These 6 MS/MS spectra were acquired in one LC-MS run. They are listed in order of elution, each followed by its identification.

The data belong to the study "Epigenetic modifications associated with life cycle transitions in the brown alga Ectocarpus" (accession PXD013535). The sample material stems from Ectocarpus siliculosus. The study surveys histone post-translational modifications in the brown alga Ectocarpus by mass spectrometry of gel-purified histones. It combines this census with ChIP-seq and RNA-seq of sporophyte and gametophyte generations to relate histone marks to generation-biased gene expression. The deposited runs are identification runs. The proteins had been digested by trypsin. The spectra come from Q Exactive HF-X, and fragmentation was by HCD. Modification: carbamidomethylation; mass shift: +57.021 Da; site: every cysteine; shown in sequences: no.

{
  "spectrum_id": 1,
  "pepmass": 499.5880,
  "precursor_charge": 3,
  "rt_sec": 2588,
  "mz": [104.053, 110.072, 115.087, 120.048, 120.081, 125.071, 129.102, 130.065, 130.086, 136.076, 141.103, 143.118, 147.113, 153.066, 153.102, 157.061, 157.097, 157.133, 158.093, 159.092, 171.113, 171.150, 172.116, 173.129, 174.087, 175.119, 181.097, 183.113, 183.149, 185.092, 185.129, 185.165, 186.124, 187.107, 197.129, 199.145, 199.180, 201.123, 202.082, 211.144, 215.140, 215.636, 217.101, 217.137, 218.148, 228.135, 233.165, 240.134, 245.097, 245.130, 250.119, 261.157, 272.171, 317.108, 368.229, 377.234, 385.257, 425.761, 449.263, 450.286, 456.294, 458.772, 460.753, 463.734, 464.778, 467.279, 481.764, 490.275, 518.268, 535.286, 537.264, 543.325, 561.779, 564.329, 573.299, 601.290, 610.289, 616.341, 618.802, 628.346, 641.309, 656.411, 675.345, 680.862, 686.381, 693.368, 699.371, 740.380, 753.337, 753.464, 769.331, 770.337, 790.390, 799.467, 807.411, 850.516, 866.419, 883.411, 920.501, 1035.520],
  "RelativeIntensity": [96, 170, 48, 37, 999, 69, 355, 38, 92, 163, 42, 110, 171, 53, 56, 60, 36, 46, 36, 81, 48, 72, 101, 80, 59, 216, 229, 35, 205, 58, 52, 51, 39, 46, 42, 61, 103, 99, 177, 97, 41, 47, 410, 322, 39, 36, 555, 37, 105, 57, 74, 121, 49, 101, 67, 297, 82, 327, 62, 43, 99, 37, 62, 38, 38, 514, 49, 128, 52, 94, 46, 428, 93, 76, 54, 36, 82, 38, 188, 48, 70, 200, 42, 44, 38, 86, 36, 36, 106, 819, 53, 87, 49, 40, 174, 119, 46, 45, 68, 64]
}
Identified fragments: y1 (147.113), y3 (450.286), y4 (564.329), y5 (693.368), y6 (807.411), y7 (920.501), y7++ (460.753), y8 (1035.520), y8++ (518.268), y9++ (561.779), y10++ (618.802), y11++ (675.345), b2 (261.157), y1-H2O (129.102), y1-NH3 (130.086), y6-NH3 (790.390), y10-NH3++ (610.289), a2 (233.165), int. NSD (317.108), F immonium (120.081)
Assignment: FINSDLNENFRK
P(correct): 99%
Not ruled out: none found
Likely co-fragmented peptide: M(+15.99)PPLSAPLR (2+, m/z 499.28): y1 (175.119), b2 (245.097), y3 (385.257), y4 (456.294), y5 (543.325), y6 (656.411), y7 (753.464), y8 (850.516)

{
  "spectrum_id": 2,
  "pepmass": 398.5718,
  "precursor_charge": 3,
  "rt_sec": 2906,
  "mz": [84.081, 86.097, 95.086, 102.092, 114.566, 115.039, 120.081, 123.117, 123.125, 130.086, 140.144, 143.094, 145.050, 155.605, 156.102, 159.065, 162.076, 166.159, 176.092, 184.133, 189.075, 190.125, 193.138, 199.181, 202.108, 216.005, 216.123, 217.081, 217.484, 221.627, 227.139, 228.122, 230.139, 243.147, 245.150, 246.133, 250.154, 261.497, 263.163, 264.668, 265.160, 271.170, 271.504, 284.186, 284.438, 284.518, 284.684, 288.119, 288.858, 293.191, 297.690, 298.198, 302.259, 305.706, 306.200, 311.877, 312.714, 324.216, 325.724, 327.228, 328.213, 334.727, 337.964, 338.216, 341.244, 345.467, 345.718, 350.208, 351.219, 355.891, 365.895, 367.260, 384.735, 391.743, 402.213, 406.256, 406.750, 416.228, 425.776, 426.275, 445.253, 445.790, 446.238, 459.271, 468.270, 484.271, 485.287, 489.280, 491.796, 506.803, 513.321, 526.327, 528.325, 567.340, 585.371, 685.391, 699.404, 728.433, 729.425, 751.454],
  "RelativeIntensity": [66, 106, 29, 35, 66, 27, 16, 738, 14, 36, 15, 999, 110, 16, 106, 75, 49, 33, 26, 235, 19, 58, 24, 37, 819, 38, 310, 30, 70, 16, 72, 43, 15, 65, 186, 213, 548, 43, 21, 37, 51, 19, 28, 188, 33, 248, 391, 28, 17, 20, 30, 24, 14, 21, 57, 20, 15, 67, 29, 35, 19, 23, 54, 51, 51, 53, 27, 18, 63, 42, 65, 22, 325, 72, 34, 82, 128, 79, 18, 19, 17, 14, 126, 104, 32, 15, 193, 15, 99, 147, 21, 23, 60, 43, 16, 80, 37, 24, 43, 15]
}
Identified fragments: y4 (468.270), y5 (567.340), y7 (751.454), y9++ (484.271), a2 (199.181), L/I immonium (86.097)
Assignment: ILSEALVHVGR
P(correct): 90%
Not ruled out: none found

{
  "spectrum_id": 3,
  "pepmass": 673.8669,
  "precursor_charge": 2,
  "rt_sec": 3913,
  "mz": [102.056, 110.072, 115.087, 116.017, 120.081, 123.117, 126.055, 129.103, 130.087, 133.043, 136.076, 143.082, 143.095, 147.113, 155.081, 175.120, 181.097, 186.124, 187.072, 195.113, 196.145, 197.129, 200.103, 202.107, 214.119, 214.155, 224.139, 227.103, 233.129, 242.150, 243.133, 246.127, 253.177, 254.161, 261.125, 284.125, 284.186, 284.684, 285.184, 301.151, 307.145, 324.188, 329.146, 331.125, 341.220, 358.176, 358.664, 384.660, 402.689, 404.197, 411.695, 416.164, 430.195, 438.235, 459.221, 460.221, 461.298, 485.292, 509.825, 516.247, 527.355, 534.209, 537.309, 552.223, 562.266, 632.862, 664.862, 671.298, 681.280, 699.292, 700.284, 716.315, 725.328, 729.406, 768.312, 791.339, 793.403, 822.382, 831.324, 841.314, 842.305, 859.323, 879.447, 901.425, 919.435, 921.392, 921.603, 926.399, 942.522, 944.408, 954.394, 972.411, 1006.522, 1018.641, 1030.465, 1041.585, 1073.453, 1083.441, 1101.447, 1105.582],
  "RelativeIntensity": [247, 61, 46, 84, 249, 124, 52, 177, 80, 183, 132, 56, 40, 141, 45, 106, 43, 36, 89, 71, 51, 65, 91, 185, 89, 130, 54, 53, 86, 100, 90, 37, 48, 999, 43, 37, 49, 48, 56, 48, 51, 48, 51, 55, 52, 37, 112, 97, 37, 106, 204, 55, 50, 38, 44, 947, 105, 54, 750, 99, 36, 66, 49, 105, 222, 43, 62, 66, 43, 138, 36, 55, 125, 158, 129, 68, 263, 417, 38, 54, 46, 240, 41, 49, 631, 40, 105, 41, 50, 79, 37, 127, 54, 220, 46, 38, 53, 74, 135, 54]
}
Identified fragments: y1 (175.120), y6 (793.403), y8 (1006.522), y9 (1105.582), b2 (242.150), b3 (341.220), y3-NH3 (404.197), y6-CH4SO (729.406), y8-CH4SO (942.522), y9-CH4SO (1041.585), b2-H2O (224.139), b3-NH3 (324.188), b4-NH3 (438.235), b5-NH3 (537.309), a2 (214.155), precursor-H2O++ (664.862), F immonium (120.081)
Assignment: QLVNVPQFM(+15.99)VR
P(correct): 90%
Not ruled out: none found

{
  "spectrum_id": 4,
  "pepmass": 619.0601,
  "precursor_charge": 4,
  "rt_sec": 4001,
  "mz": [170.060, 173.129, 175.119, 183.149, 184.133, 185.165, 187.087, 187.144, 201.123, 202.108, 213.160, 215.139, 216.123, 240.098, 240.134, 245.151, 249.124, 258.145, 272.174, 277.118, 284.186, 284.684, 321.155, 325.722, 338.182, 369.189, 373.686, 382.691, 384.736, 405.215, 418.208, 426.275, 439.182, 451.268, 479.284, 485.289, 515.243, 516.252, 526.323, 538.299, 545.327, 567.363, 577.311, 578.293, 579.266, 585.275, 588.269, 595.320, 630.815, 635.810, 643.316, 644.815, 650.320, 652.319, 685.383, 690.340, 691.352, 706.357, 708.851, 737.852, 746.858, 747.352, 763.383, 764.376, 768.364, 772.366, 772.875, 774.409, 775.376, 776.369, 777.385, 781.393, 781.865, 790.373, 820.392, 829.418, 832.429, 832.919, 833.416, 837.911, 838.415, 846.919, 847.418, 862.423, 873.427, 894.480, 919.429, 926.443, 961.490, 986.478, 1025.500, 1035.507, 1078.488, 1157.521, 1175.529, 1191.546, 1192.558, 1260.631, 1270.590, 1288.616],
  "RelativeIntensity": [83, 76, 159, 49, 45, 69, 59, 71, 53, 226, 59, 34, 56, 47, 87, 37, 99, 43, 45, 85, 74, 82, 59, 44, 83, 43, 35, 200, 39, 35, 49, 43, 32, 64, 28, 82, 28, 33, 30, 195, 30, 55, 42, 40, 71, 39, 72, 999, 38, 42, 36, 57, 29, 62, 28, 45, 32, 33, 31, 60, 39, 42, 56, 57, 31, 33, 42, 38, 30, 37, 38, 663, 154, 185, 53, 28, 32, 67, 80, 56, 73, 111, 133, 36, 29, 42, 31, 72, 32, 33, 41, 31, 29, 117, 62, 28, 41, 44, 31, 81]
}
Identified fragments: y1 (175.119), y2 (338.182), y3 (451.268), y4 (538.299), y5 (595.320), y6 (781.393), y7 (894.480), y15++ (873.427), y17++ (986.478), y18+++ (690.340), b2 (277.118), b3 (405.215), b13++ (746.858), b14++ (790.373), b15++ (846.919), y2-NH3 (321.155), y5-H2O (577.311), y5-NH3 (578.293), y6-H2O (763.383), y6-NH3 (764.376), y6-NH3++ (382.691), b13-H2O++ (737.852), b14-NH3++ (781.865), b15-H2O++ (837.911), a2 (249.124), int. SL-CO (173.129), int. SL (201.123), int. EK-H2O (240.134), int. EK (258.145), int. PPED (439.182), b15-H2O++ M+1 (838.415), b15++ M+1 (847.418)
Assignment: FEKPPEDGRFSTTSLWGSLYR
P(correct): 99%
Not ruled out: none found

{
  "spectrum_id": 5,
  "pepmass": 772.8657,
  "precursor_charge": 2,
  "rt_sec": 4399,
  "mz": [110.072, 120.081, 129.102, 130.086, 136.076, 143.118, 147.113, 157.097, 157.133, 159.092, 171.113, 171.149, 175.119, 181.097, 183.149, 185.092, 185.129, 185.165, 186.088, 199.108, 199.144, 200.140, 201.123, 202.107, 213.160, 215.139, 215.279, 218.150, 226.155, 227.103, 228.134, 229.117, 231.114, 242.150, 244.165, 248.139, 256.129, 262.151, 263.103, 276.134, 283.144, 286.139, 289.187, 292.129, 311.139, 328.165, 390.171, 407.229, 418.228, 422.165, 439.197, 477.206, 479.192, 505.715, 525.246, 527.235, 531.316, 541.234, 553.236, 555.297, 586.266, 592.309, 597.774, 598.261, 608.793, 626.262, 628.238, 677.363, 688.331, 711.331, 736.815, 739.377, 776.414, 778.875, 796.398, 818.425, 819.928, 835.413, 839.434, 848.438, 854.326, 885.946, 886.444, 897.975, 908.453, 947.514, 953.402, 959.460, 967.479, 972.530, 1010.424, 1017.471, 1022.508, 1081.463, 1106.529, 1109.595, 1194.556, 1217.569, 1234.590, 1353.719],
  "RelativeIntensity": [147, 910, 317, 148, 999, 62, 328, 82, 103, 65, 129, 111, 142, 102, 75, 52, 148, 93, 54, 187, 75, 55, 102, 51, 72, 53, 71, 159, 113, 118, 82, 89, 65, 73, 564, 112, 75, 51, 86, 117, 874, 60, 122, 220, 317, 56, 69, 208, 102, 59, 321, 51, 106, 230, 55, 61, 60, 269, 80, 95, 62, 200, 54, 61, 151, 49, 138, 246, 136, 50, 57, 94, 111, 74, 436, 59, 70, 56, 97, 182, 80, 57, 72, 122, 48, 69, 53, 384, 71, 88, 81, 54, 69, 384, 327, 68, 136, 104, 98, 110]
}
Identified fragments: y1 (147.113), y2 (244.165), y3 (407.229), y5 (592.309), y6 (739.377), y7 (796.398), y8 (959.460), y9 (1106.529), y10 (1234.590), b2 (311.139), b3 (439.197), b4 (586.266), y1-H2O (129.102), y1-NH3 (130.086), y2-H2O (226.155), y10-NH3 (1217.569), a2 (283.144), int. GQ (186.088), int. QF-CO (248.139), int. QF (276.134), int. YQ (292.129), F immonium (120.081), Y immonium (136.076)
Assignment: FYQFYGFGQYPK
P(correct): 99%
Not ruled out: none found
Likely co-fragmented peptide: EM(+15.99)VHDPEVGAIVVGSPTPFHAEQIIEAAK (4+, m/z 772.64): y2 (218.150), y3 (289.187), y4 (418.228), y5 (531.316), b5 (628.238), b8 (953.402), y9 (972.530), b9 (1010.424), b10 (1081.463), y10 (1109.595), y12 (1353.719)

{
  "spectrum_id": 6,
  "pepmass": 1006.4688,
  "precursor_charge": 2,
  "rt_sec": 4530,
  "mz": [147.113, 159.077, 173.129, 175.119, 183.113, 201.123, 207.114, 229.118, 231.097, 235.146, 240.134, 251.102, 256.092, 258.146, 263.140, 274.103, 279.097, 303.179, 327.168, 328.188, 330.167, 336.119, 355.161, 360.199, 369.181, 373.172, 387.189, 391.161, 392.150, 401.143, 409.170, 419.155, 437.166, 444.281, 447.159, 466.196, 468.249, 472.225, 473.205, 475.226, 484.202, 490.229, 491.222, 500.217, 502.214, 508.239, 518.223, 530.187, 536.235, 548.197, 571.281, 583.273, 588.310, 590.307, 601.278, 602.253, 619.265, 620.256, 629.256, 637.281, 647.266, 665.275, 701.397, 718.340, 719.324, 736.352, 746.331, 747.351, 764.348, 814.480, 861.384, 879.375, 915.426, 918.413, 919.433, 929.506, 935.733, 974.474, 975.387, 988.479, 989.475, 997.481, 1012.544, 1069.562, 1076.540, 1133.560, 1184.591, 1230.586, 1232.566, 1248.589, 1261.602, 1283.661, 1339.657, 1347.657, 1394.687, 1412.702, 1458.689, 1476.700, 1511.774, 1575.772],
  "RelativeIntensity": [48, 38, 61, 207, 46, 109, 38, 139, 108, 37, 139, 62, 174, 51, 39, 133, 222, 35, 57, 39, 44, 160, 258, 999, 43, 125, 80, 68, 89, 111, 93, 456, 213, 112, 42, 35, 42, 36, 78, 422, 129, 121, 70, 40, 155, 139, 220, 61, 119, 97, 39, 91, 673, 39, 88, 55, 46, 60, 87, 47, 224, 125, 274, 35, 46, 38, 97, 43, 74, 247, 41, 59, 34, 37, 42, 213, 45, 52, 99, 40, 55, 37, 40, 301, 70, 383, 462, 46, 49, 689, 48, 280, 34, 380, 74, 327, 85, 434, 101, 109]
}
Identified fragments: y1 (175.119), y2 (303.179), y3 (360.199), y4 (475.226), y5 (588.310), y6 (701.397), y7 (814.480), y8 (929.506), y9 (1076.540), y10 (1133.560), y11 (1248.589), y12 (1347.657), y13 (1476.700), y14 (1575.772), b2 (279.097), b3 (336.119), b4 (437.166), b5 (536.235), b6 (665.275), b7 (764.348), b8 (879.375), y5-NH3 (571.281), y9-CH4SO (1012.544), y10-CH4SO (1069.562), y11-CH4SO (1184.591), y11-H2O (1230.586), y12-CH4SO (1283.661), y13-CH4SO (1412.702), y13-H2O (1458.689), y14-CH4SO (1511.774), b4-H2O (419.155), b5-H2O (518.223), b6-H2O (647.266), b7-H2O (746.331), a2 (251.102), a4 (409.170), a5 (508.239), a6 (637.281), a7 (736.352), precursor-CH4SO++ (974.474), int. GT (159.077), int. TV-CO (173.129), int. TV-H2O (183.113), int. TV (201.123), int. VE (229.118), int. GTV-H2O (240.134), int. DGT-H2O (256.092), int. GTV (258.146), int. DGT (274.103), int. VEV (328.188), int. TVE (330.167), int. DGTV (373.172), int. GTVE (387.189)
Assignment: YDGTVEVDGM(+15.99)DLILDGQR
P(correct): 99%
Not ruled out: none found